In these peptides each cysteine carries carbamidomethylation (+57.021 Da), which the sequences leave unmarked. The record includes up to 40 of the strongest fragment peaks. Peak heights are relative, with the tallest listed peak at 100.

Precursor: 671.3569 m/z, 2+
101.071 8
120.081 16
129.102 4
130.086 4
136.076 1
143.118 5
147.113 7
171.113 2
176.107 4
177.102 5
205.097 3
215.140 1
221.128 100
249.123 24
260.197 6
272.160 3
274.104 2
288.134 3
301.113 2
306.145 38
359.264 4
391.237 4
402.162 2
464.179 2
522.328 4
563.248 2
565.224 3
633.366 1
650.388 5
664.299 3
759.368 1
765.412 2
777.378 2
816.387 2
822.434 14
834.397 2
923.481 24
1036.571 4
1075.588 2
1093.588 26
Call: TFGLTGDQYVLK
How sure: firm
PTMs: none
Chemical formula: C62H96N14O19
Backbone bonds with an ion: 10 of 11
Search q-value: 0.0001
Taxon: Taeniopygia guttata
Order taken from the database: T1-F2
Marked peaks: 147.113 (y1), 260.197 (y2), 359.264 (y3), 522.328 (y4), 650.388 (y5), 765.412 (y6), 822.434 (y7), 923.481 (y8), 1036.571 (y9), 1093.588 (y10), 249.123 (b2), 306.145 (b3), 129.102 (y1-H2O), 130.086 (y1-NH3), 633.366 (y5-NH3), 288.134 (b3-H2O), 221.128 (a2), 143.118 (int(GL-CO)), 171.113 (int(GL)), 177.102 (int(FG-CO)), 205.097 (int(FG)), 215.140 (int(LT)), 272.160 (int(GLT)), 274.104 (int(TGD)), 301.113 (int(GDQ)), 402.162 (int(TGDQ)), 464.179 (int(GDQY)), 101.071 (immonium Q), 120.081 (immonium F), 136.076 (immonium Y)

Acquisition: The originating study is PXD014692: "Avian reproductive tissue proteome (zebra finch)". The sample comes from Taeniopygia guttata. Protease used: trypsin. The fragmentation method was HCD, and the measurements were made on Q Exactive.